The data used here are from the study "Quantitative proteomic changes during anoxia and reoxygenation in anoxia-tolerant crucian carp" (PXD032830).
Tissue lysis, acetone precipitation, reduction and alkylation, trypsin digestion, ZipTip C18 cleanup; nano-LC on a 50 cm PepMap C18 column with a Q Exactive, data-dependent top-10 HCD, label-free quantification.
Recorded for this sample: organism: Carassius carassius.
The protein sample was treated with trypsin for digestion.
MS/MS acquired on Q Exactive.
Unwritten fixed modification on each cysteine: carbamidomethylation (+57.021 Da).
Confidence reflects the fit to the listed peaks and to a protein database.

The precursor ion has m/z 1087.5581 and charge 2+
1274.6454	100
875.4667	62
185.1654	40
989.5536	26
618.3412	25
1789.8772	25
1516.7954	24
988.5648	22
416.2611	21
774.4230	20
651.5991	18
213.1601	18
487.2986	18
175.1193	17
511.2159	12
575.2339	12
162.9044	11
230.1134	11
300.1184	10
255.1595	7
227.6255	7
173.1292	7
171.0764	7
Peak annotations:
| m/z | ion |
|---|---|
| 175.1193 | y(1)+ |
| 185.1654 | a(2)+ |
| 213.1601 | b(2)+ |
| 230.1134 | int TQ |
| 416.2611 | y(3)+ |
| 487.2986 | y(4)+ |
| 618.3412 | y(5)+ |
| 774.4230 | y(7)+ |
| 875.4667 | y(8)+ |
| 988.5648 | y(9)+ |
| 1274.6454 | y(12)+ |
| 1516.7954 | y(14)+ |
Best hit: VIESTQELGNDLTGVMALQR
Chance of being right: 99%
PTMs: none; Molecular formula: C91H156N26O33S; Mass error: -1.5 ppm; Backbone bonds with an ion: 10 of 19; Neutral mass: 2173.102 Da; Order not shown by the fragments: V1-I2, E3-Q6, E7-L8, G9-D11, G14-V15, L18-Q19